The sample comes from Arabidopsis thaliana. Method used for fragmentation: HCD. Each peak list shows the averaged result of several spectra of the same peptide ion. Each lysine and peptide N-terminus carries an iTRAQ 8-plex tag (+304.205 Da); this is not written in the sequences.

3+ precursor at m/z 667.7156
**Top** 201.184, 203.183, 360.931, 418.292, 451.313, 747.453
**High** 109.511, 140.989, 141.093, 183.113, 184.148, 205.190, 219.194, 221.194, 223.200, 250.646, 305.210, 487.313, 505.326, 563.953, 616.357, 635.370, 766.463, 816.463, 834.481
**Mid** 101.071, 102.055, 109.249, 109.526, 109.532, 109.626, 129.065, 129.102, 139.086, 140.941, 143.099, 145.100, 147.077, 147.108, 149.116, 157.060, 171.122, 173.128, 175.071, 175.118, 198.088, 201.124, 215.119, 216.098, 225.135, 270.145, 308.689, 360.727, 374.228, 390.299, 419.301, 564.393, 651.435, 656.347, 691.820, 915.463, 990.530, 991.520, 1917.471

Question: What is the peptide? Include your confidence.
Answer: LSELSSSQVDSLK
Certainty: very high, 99%

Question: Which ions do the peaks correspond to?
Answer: 451.31 y1 +K, 564.39 y2 +L, 651.44 y3 +S, 766.46 y4 +D, 418.29 b1 +L, 505.33 b2 +S, 747.45 b4 +EL, 834.48 b5 +S, 487.31 b2-H2O, 616.36 b3-H2O, 816.46 b5-H2O, 990.53 b7-H2O, 390.30 a1, 101.07 imm Q, 102.06 imm E, 305.21 tag ion, 419.30 b1 13C, 991.52 b7-H2O 13C

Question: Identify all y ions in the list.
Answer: y1, y2, y3 and y4.

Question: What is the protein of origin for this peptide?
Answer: Histidinol dehydrogenase, chloroplastic (HISN8, Q9C5U8), residues 37 to 49.

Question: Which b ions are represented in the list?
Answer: b1, b2, b4 and b5.

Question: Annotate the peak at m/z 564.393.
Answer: m/z 564.393 is y2: the last 2 residues (LK), charge 1+.